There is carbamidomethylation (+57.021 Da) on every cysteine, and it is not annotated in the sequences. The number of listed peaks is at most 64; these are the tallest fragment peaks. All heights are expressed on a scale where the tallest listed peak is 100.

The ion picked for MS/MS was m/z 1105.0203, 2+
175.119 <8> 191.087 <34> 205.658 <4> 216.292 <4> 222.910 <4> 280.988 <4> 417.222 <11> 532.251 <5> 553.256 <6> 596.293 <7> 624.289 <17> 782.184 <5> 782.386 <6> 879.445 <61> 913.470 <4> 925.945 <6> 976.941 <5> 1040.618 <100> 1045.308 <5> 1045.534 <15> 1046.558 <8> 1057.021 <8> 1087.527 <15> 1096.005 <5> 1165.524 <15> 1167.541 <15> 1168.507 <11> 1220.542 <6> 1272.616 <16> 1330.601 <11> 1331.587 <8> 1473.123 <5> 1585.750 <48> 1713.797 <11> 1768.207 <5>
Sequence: WATHGAPTDANAHPHLDNAGR (confident)
Mods: none | Molecular formula: C94H137N33O30 | Monoisotopic mass: 2208.0209 Da | Mass error: +2.3 ppm | Intensity explained: 47% | Protein match: Glutamine--fructose-6-phosphate aminotransferase [isomerizing] (glmS3, A0ABY3Z585) | Location: 75-95 | Taxon: Streptomyces rimosus | Precursor neutral mass: 2208.026 Da | Order taken from the database: W1-T3, P7-D9, A10-N11, A12-H13, H15-L16, N18-G20
Explained peaks: 175.119: y1, 417.222: y4, 532.251: y5, 553.256: b5, 596.293: a6, 624.289: b6, 782.386: y7, 879.445: y8, 925.945: y18++, 1087.527: y10, 1096.005: prec-H2O++, 1272.616: y12, 1330.601: b13, 1585.750: y15, 1713.797: y17

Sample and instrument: Sample from Streptomyces rimosus subsp. rimosus. Multi-omics comparison of wild-type Streptomyces rimosus with a classical-mutagenesis oxytetracycline hyperproducer, and a derivative in which the oxytetracycline cluster was deleted, grown in mannitol minimal medium. Label-free proteomes were taken during the oxytetracycline production phase (24 h) in biological triplicates. The runs here are MaxQuant peak-list partitions that each contain spectra from all samples. Conditions of this sample: material: cells. Digestion of the proteins employed trypsin. What were the spectra measured on? Q Exactive HF. Fragment m/z values are singly charged equivalents where a charge could be assigned, and as recorded otherwise.